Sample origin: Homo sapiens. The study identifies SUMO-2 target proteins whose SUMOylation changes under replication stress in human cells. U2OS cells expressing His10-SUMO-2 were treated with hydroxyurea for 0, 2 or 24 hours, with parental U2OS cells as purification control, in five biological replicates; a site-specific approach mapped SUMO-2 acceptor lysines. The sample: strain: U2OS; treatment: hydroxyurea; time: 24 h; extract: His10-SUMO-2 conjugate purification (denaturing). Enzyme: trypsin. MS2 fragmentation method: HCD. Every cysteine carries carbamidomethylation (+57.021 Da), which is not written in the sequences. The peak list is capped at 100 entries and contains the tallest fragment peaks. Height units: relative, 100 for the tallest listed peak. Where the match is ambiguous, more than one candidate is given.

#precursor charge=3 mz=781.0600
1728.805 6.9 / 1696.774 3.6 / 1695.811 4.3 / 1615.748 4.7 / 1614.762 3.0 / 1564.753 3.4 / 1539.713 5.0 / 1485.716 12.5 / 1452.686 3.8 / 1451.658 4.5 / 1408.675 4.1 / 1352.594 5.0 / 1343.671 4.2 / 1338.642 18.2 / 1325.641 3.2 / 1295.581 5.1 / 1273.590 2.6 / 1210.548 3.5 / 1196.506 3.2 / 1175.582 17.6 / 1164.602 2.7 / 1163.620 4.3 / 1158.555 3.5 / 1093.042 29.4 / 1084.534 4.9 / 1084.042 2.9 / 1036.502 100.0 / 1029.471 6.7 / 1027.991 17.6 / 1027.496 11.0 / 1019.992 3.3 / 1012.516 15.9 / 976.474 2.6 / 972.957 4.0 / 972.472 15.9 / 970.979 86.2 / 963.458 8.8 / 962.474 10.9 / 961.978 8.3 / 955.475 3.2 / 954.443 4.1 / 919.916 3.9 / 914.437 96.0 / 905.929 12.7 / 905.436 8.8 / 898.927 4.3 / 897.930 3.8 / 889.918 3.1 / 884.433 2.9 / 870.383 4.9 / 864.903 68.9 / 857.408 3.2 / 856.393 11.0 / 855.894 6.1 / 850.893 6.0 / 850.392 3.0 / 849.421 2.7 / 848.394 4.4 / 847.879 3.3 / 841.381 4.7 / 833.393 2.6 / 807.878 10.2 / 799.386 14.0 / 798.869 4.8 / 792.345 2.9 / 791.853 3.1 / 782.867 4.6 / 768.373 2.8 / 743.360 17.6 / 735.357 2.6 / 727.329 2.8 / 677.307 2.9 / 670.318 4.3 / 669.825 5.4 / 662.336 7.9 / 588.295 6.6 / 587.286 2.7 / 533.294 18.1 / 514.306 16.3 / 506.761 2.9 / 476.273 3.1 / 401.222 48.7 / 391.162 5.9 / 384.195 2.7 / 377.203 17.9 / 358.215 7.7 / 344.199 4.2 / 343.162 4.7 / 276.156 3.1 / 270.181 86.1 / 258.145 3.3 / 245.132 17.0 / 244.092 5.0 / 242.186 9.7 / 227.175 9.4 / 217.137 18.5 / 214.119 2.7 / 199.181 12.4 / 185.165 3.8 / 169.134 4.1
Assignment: (+43.01)-LIMLVNEFYYGRHEGVTEK
Reliability: 99%
Formula: C106H161N27O31S
Calculated mass: 2340.1573 Da
Precursor mass error: +0.4 ppm
Matched intensity: 78%
Source protein: Zinc finger protein 280C (ZNF280C, Q8ND82)
Position in protein: 290-308
Species: Homo sapiens
Neutral mass: 2340.158 Da
Residues the ladder does not order: G11-H13, E18-K19
Peak assignments:
1036.502,y17++
914.437,y15++
970.979,y16++
270.181,b2
864.903,y14++
401.222,b3
1093.042,y18++
217.137,int IM-CO
1338.642,y11
533.294,y5
377.203,y3
1027.991,y17-NH3++
1175.582,y10
743.360,y12++
245.132,int IM
514.306,b4
1012.516,y9
905.929,y15-NH3++
1485.716,y12
856.393,y14-NH3++
1027.496,y17-H2O++
962.474,y16-NH3++
807.878,y13++
242.186,a2
905.436,y15-H2O++
961.978,y16-H2O++
662.336,y6
358.215,int IML
1728.805,y14
588.295,y10++
855.894,y14-H2O++
391.162,int NEF
669.825,y11++
244.092,int NE
1084.534,y18-NH3++
798.869,y13-H2O++
343.162,int VNE
344.199,int MLV
1158.555,y10-NH3
258.145,y2-H2O
276.156,y2
476.273,y4
1614.762,y13
506.761,y9++
1084.042,y18-H2O++
214.119,int VN